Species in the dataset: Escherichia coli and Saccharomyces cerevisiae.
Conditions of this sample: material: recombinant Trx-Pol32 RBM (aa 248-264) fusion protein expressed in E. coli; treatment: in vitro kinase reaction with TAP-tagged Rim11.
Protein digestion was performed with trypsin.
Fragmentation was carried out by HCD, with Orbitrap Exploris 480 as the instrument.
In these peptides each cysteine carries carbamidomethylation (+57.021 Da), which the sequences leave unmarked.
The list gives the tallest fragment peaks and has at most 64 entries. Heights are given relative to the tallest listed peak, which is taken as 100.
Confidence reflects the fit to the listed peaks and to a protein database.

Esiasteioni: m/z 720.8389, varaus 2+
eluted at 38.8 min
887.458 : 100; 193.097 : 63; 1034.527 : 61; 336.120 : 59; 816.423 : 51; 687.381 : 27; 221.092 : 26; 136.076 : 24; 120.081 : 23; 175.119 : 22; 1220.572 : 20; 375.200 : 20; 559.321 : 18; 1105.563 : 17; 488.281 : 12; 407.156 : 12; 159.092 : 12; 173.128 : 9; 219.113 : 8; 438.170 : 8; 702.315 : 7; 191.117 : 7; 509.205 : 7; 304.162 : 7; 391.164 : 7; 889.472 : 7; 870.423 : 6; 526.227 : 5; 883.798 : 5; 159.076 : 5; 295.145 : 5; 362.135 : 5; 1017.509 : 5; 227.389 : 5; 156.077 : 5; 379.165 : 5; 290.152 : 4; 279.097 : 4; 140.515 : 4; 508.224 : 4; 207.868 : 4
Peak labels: 175.119 [y1]; 304.162 [y2]; 375.200 [y3]; 488.281 [y4]; 559.321 [y5]; 687.381 [y6]; 816.423 [y7]; 887.458 [y8]; 1034.527 [y9]; 1105.563 [y10]; 221.092 [b2]; 336.120 [b3]; 407.156 [b4]; 870.423 [y8-NH3]; 1017.509 [y9-NH3]; 193.097 [a2]; 379.165 [a4]; 191.117 [internal-AF-CO]; 219.113 [internal-AF]; 279.097 [internal-YD]; 290.152 [internal-AFA]; 120.081 [F immonium]; 136.076 [Y immonium]
First choice: GYDAFAEQALAER 0.99
Formula: C63H93N17O22 | Calculated monoisotopic mass: 1439.6681 Da | Matched intensity: 82% | Cleavages seen: 11 of 12 | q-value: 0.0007 | Protein match: Replication restart protein PriA (priA, P17888) | Protein positions: 613-625 | Species: Escherichia coli | Neutral mass: 1439.663 Da | Order not shown by the fragments: G1-Y2